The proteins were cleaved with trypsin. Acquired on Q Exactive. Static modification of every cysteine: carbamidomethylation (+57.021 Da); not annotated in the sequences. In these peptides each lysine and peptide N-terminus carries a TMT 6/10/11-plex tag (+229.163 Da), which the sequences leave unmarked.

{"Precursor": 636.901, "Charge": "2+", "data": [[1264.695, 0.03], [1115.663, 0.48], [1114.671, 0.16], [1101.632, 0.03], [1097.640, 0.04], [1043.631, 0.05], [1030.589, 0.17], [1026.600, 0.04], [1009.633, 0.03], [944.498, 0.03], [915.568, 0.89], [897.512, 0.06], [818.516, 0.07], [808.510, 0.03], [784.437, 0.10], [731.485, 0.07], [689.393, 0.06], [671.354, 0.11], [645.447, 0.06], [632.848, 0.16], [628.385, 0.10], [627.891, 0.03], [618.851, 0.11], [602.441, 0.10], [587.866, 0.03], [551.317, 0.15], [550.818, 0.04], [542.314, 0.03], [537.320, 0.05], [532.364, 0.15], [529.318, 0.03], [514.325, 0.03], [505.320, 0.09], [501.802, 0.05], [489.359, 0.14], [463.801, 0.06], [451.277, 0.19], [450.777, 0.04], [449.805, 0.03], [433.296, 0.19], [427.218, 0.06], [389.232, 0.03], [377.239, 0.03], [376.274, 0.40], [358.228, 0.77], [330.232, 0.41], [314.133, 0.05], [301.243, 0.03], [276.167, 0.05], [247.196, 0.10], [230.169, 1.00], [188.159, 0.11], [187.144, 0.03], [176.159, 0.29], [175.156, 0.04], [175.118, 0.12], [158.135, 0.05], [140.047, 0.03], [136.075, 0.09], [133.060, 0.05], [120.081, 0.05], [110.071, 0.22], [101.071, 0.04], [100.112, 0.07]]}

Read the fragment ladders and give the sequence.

The precursor, m/z 636.901 with charge state 2+, has neutral mass 1271.787 Da.

Series: y; read from: C-terminus; start: water plus a proton (19.018):
y1 376.274: +357.256 = K(+229.16)
y2 489.359: +113.085 = L/I
y3 602.441: +113.082 = L/I
y4 731.485: +129.044 = E
y5 818.516: +87.031 = S
y6 915.568: +97.052 = P
Step from the final y ion to the whole peptide (MH+): 357.23 = Q with the terminal +229.16

b series, read from the N-terminus, beginning at a proton (1.007):
b1 358.228: +357.221 = Q with the terminal +229.16
b3 542.314: +184.086 = a gap that could be P + S
b4 671.354: +129.040 = E
b5 784.437: +113.083 = L/I
From the final b ion to the full peptide (MH+, water subtracted): 470.35 = a gap that could be K(+229.16) + L/I

Peptide matched to the spectrum: QPSELLK, computed mass 1271.785 Da. These steps cannot tell L from I.

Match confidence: firm, 99%
Matched peaks: 376.274 = y(1) +K | 489.359 = y(2) +L | 602.441 = y(3) +L | 731.485 = y(4) +E | 818.516 = y(5) +S | 915.568 = y(6) +P | 358.228 = b(1) +Q | 542.314 = b(3) +PS | 671.354 = b(4) +E | 784.437 = b(5) +L | 330.232 = a(1) | 627.891 = p-18^2 | 628.385 = p-17^2 | 314.133 = int(PSE) | 427.218 = int(PSEL) | 101.071 = imm Q | 230.169 = whole tag